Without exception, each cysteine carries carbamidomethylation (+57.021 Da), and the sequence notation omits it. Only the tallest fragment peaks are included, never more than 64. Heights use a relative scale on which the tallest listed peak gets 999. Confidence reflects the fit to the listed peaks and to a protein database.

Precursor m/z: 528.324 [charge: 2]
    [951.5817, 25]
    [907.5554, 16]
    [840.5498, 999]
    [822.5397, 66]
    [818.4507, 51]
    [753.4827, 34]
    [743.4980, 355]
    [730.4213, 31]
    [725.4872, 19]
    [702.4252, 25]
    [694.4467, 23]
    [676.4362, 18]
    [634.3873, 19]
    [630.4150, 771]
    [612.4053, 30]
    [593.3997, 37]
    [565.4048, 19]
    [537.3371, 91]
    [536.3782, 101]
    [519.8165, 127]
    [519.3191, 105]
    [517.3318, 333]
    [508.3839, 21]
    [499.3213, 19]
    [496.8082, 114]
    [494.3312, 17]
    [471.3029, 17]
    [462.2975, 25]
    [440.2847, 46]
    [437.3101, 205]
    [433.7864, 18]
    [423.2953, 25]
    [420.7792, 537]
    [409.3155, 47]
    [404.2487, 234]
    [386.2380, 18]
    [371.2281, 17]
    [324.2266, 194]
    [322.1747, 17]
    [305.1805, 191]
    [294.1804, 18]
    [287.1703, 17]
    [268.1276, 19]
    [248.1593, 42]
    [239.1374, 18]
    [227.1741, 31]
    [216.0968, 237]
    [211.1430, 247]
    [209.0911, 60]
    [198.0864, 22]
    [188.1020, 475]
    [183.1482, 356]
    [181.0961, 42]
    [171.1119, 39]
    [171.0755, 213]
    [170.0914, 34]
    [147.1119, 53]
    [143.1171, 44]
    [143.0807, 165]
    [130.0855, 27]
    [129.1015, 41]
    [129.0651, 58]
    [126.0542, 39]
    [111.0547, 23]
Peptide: QSPLLKLEK - 40%; or QSPLKLLEK - 35%
Labelled peaks, taking the likeliest candidate:
ion	m/z
y1-H2O	129.1015
y1-NH3	130.0855
y1	147.1119
int(PL-CO)	183.1482
a2	188.1020
b2-H2O	198.0864
int(PL)	211.1430
b2	216.0968
int(LL)	227.1741
int(PLL)	324.2266
y3-H2O	371.2281
y7++	420.7792
y4-H2O	499.3213
y4	517.3318
precursor-H2O++	519.3191
precursor-H2O++ 13C	519.8165
int(PLLKL)	565.4048
y5-H2O	612.4053
y5	630.4150
int(PLLKLE)	694.4467
y6-H2O	725.4872
y6	743.4980
y7-H2O	822.5397
y7	840.5498

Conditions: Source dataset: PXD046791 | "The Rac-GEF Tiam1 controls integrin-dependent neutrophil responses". Origin (species): Mus musculus. Sample details: material: neutrophils; treatment: fMLP; bait GST-Rac1-G15A; extract: GST-Rac1-G15A pull-down, high-pH reversed-phase fractions. Proteins were cut into peptides with trypsin. Instrument = Orbitrap Fusion Lumos; fragmentation = HCD.